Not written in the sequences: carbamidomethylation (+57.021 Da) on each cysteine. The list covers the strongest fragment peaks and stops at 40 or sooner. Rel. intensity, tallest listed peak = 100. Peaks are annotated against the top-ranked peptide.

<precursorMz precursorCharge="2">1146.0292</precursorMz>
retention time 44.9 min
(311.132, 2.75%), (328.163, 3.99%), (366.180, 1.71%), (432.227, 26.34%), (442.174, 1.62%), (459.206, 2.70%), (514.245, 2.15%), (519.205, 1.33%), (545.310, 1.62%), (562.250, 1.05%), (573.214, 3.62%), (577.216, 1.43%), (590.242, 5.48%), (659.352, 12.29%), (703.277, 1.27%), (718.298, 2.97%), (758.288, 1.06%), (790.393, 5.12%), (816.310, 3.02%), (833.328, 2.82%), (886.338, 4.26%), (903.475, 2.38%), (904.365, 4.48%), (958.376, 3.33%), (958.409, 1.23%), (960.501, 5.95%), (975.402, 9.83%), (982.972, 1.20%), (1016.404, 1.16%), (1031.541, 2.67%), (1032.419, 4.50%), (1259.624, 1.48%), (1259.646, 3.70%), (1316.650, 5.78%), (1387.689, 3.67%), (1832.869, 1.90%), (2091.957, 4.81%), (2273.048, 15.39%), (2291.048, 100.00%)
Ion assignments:
| m/z | ion |
|---|---|
| 432.227 | y4 |
| 545.310 | y5 |
| 659.352 | y7 |
| 790.393 | y8 |
| 903.475 | y9 |
| 960.501 | y10 |
| 1031.541 | y11 |
| 1259.624 | y13 |
| 1316.650 | y14 |
| 1387.689 | y15 |
| 1832.869 | y19 |
| 2091.957 | y21 |
| 328.163 | b3 |
| 459.206 | b4 |
| 590.242 | b5 |
| 718.298 | b6 |
| 833.328 | b7 |
| 904.365 | b8 |
| 975.402 | b9 |
| 1032.419 | b10 |
| 311.132 | b3-17 |
| 442.174 | b4-17 |
| 573.214 | b5-17 |
| 816.310 | b7-17 |
| 886.338 | b8-18 |
| 958.376 | b9-17 |
| 562.250 | a5 |
| 2291.048 | prec |
| 519.205 | internal-QMMQ |
Best match: QAQMMQDAAGPMAGLMGGLPGMK
Reliability: confident
Chemical formula: C94H159N27O29S5
Calculated monoisotopic mass: 2290.0401 Da
Organism: Caulobacter vibrioides

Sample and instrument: The sample analysed here came from Caulobacter vibrioides NA1000. Conditions of this sample: strain: NA1000; material: whole cells. Protein cleavage by trypsin. Tandem mass spectra were obtained on timsTOF Pro.